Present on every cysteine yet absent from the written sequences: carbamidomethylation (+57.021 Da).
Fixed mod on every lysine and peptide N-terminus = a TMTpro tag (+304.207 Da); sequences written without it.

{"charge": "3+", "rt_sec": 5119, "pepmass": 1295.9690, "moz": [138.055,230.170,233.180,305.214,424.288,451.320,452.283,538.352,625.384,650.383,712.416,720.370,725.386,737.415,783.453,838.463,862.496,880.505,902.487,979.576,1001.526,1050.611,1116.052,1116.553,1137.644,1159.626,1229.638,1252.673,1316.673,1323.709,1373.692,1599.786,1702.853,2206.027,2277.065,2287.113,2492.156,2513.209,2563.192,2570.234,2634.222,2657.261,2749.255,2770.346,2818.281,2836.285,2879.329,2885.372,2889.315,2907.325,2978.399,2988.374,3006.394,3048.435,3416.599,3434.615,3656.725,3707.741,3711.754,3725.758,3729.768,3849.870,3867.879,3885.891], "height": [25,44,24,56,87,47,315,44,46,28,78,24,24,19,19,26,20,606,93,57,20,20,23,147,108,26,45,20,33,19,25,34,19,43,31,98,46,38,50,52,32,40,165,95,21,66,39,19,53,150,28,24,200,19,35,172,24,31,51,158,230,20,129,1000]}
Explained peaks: y1 451.320, y2 538.352, y3 625.384, y4 712.416, y5 783.453, y6 880.505, y7 979.576, y8 1050.611, y9 1137.644, y10 1252.673, y11 1323.709, y21 2287.113, y23 2513.209, y24 2570.234, y25 2657.261, y26 2770.346, y27 2885.372, y28 3048.435, y32 3434.615, b1 452.283, b3 650.383, b4 737.415, b5 838.463, b6 1001.526, b7 1116.553, b8 1229.638, b9 1316.673, b10 1373.692, b12 1599.786, b18 2206.027, b19 2277.065, b21 2492.156, b22 2563.192, b23 2634.222, b24 2749.255, b25 2836.285, b26 2907.325, b27 3006.394, y6-H2O 862.496, y32-H2O 3416.599, b25-H2O 2818.281, b26-H2O 2889.315, b27-H2O 2988.374, a1 424.288, a26 2879.329, a27 2978.399, prec 3885.891, tag ion 305.214
Rank 1: FPTSTYDLSGPEGPGPFEASQAADSAVPASSSK, carrying a sodium ion in place of a proton (+21.982 Da) at an undetermined site [0.90]

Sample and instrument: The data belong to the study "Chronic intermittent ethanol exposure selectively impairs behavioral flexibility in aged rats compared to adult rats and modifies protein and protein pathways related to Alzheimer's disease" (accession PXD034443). Origin (species): Rattus norvegicus. Experimental condition: material: hippocampus; time: young adult (8 weeks old at start); tmt mix: ethanol gavage and water gavage rats; fraction: 23. Peptides were produced with trypsin as the protease. The experiment used Q Exactive HF as its mass spectrometer.